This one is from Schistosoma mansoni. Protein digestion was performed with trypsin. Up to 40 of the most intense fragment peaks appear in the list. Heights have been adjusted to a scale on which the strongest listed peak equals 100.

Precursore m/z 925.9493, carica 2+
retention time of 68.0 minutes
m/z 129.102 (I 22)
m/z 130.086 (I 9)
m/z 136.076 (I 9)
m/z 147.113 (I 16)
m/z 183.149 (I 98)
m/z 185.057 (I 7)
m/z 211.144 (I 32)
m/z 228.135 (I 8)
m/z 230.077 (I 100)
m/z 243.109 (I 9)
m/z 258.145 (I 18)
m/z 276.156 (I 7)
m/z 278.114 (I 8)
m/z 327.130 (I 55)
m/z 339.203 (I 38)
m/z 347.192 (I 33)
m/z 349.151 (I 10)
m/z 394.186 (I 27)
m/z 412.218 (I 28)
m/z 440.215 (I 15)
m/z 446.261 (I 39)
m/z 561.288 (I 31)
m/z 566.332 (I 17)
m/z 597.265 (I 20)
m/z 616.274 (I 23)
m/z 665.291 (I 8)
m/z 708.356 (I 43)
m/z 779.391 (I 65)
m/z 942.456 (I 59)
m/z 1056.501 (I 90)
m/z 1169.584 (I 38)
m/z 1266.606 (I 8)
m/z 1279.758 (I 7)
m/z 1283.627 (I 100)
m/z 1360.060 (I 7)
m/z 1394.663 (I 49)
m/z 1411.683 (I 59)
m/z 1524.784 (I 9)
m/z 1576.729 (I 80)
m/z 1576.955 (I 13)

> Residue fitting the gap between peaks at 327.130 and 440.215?
The match is leucine or isoleucine (L/I): gap 113.085, residue mass 113.084.

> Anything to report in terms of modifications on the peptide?
Negative.

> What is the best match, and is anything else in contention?
DNPIQNLNYAFDVAEK (near certain, 99%)

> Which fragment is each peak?
129.102 y1-H2O
130.086 y1-NH3
136.076 imm. Y
147.113 y1
183.149 internal-PI-CO
211.144 internal-PI
228.135 internal-NL
230.077 b2
243.109 internal-QN
258.145 y2-H2O
276.156 y2
278.114 internal-NY
327.130 b3
339.203 internal-PIQ
347.192 y3
349.151 internal-NYA
412.218 a4
440.215 b4
446.261 y4
561.288 y5
566.332 internal-PIQNL
665.291 b6-NH3
708.356 y6
779.391 y7
942.456 y8
1056.501 y9
1169.584 y10
1266.606 y11-NH3
1283.627 y11
1394.663 y12-NH3
1411.683 y12

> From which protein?
Putative alpha-actinin (A0A3Q0KE94), residues 204 to 219.

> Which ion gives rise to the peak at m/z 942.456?
m/z 942.456: y8, the last 8 residues (YAFDVAEK), charge 1+.